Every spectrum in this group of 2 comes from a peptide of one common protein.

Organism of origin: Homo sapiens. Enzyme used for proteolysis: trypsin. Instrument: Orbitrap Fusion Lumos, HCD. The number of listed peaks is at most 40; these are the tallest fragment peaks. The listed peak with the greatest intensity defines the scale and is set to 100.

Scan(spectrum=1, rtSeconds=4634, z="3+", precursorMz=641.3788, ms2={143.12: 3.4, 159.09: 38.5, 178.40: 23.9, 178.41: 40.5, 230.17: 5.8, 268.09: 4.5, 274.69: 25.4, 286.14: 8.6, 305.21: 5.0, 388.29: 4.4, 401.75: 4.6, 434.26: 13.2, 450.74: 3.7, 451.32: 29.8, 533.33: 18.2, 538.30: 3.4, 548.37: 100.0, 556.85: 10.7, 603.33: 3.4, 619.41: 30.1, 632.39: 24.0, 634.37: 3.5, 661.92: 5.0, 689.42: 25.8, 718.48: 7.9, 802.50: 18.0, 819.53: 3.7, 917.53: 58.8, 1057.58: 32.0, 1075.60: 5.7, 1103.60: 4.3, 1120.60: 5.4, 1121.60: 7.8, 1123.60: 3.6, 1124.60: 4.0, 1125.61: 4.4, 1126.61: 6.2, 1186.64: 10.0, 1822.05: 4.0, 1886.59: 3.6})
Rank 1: [+304.2071]-EVVGLDWTVAPK[+304.2071] (near certain)
Explained peaks: 451.32 -> y(1) | 548.37 -> y(2) | 274.69 -> y(2)(2+) | 619.41 -> y(3) | 718.48 -> y(4) | 819.53 -> y(5) | 434.26 -> b(1) | 533.33 -> b(2) | 632.39 -> b(3) | 689.42 -> b(4) | 802.50 -> b(5) | 917.53 -> b(6) | 1103.60 -> b(7) | 401.75 -> y(5)-NH3(2+) | 1186.64 -> b(8)-H2O | 286.14 -> internal GLD | 159.09 -> imm(W) | 305.21 -> intact tag

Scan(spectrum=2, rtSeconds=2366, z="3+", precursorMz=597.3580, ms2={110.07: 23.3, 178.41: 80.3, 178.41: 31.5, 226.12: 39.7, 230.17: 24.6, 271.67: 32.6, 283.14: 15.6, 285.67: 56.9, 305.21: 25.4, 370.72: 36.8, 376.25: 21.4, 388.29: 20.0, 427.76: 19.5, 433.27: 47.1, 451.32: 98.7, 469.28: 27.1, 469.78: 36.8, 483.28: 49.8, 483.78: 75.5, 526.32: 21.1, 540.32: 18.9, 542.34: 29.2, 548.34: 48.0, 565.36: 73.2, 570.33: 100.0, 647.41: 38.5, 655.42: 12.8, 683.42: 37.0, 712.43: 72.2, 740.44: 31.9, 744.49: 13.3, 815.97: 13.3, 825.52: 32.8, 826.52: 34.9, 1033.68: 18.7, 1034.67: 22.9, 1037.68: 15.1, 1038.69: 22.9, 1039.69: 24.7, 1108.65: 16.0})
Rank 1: [+304.2071]-AGHLGPQLFNK[+304.2071] (near certain)
Explained peaks: 451.32 -> y(1) | 565.36 -> y(2) | 712.43 -> y(3) | 825.52 -> y(4) | 376.25 -> b(1) | 433.27 -> b(2) | 570.33 -> b(3) | 285.67 -> b(3)(2+) | 683.42 -> b(4) | 740.44 -> b(5) | 370.72 -> b(5)(2+) | 483.28 -> b(7)(2+) | 548.34 -> y(2)-NH3 | 542.34 -> a(3) | 655.42 -> a(4) | 226.12 -> internal PQ | 283.14 -> internal GPQ | 110.07 -> imm(H) | 305.21 -> intact tag | 826.52 -> y(4) isotope

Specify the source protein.
Uroporphyrinogen decarboxylase (UROD, P06132).

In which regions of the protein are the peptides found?
AGHLGPQLFNK (221-231), EVVGLDWTVAPK (278-289).

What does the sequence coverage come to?
Coverage = 23/367 residues = 6%.